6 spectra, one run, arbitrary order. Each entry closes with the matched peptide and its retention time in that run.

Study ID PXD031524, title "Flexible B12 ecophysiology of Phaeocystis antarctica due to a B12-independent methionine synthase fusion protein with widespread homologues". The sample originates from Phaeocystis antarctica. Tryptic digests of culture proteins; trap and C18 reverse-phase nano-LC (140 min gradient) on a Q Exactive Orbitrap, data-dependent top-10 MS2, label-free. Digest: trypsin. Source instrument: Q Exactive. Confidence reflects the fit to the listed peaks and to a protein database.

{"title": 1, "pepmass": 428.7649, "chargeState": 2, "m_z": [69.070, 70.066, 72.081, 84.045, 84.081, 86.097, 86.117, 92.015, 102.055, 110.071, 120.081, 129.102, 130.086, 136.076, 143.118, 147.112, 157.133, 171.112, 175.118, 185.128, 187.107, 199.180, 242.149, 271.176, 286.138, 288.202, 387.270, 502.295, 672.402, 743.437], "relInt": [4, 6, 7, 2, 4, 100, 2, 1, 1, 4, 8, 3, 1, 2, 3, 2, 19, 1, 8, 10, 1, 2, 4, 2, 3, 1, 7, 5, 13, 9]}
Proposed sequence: IAGLDVLR (99%)
Peak assignments:
175.118,y1
288.202,y2
387.270,y3
502.295,y4
672.402,y6
743.437,y7
185.128,b2
242.149,b3
271.176,y2-NH3
157.133,a2
143.118,internal GL-CO
171.112,internal GL
286.138,internal GLD
72.081,imm(V)
86.097,imm(L/I)
RT (min): 57.8

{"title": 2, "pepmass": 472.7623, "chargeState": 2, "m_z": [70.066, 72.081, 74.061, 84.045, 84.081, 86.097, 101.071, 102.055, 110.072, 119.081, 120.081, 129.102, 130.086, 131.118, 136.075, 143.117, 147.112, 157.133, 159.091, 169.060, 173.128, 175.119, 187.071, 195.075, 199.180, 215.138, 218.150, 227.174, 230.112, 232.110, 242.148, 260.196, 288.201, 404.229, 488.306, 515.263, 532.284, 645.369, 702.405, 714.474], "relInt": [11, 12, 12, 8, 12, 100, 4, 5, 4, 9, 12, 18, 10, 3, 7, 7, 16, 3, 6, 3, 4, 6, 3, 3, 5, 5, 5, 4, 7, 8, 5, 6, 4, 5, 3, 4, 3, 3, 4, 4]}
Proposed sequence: EGLLQWAK (99%)
Peak assignments:
147.112,y1
218.150,y2
404.229,y3
532.284,y4
645.369,y5
187.071,b2
129.102,y1-H2O
130.086,y1-NH3
515.263,y4-NH3
169.060,b2-H2O
102.055,a1
199.180,internal LL-CO
227.174,internal LL
242.148,internal LQ
84.045,imm(E-H2O)
84.081,imm(K-NH3)
86.097,imm(L/I)
101.071,imm(Q)
159.091,imm(W)
RT (min): 63.7

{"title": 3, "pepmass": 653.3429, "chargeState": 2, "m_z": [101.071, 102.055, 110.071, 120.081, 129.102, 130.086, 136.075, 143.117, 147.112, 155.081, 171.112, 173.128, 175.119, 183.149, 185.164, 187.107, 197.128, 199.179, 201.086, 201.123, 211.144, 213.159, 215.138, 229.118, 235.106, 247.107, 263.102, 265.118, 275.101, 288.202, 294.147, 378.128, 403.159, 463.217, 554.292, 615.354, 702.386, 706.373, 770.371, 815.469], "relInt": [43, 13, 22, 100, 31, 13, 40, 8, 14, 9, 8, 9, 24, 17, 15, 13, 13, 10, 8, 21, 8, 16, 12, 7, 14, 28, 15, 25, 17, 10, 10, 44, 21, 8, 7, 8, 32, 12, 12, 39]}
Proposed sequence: FDDILSNVINR (99%)
Peak assignments:
175.119,y1
615.354,y5
702.386,y6
815.469,y7
263.102,b2
378.128,b3
235.106,a2
120.081,imm(F)
RT (min): 80.1

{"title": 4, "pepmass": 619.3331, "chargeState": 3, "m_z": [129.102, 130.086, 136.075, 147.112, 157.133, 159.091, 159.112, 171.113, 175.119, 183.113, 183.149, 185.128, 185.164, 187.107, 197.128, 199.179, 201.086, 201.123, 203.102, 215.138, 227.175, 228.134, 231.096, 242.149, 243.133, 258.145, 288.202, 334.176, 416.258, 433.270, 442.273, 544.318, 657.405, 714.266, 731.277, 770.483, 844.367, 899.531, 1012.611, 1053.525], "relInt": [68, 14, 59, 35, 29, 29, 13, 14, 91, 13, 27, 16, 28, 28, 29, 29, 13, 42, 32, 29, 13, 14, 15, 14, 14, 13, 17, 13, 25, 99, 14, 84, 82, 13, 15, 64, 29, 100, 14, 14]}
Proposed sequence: TEEGEANLLELLQQLR (90%)
Peak assignments:
175.119,y1
288.202,y2
416.258,y3
544.318,y4
657.405,y5
770.483,y6
899.531,y7
1012.611,y8
231.096,b2
731.277,b7
844.367,b8
203.102,a2
199.179,internal LL-CO
201.086,internal EA
215.138,internal LE-CO
227.175,internal LL
228.134,internal NL
242.149,internal LQ
243.133,internal LE
RT (min): 109.0

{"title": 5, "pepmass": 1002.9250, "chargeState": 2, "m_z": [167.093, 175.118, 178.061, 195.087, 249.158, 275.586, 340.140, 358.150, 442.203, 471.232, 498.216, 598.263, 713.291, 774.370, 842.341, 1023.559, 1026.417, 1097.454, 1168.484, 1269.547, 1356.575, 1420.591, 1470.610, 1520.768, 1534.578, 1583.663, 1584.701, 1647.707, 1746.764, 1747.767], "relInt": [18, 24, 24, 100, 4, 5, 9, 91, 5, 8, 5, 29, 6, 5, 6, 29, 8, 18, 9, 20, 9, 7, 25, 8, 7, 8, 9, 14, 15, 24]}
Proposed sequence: GHYLNSTAATM(ox)EDMYER (99%)
Peak assignments:
175.118,y1
598.263,y4
713.291,y5
842.341,y6
1647.707,y14
195.087,b2
358.150,b3
471.232,b4
1026.417,y8-CH4SO
1097.454,y9-CH4SO
1168.484,y10-CH4SO
1356.575,y12-CH4SO
1470.610,y13-CH4SO
1746.764,y15-CH4SO
340.140,b3-H2O
167.093,a2
1747.767,y15-CH4SO isotope
RT (min): 38.9

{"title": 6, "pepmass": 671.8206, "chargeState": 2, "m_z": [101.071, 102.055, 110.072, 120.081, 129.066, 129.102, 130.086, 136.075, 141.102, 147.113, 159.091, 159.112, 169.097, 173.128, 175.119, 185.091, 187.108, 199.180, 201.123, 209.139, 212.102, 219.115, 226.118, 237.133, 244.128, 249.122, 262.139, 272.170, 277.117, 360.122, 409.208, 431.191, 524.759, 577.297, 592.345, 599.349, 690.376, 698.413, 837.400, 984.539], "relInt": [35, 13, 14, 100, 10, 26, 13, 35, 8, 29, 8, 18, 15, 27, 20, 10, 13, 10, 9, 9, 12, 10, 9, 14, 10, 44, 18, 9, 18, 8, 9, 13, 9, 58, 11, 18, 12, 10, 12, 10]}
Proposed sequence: FEQTM(ox)LPAFDK (99%)
Peak assignments:
147.113,y1
262.139,y2
409.208,y3
577.297,y5
690.376,y6
277.117,b2
129.102,y1-H2O
130.086,y1-NH3
244.128,y2-H2O
524.759,y9-H2O 2+
249.122,a2
141.102,internal PA-CO
169.097,internal PA
431.191,internal PAFD
101.071,imm(Q)
102.055,imm(E)
120.081,imm(F)
RT (min): 53.8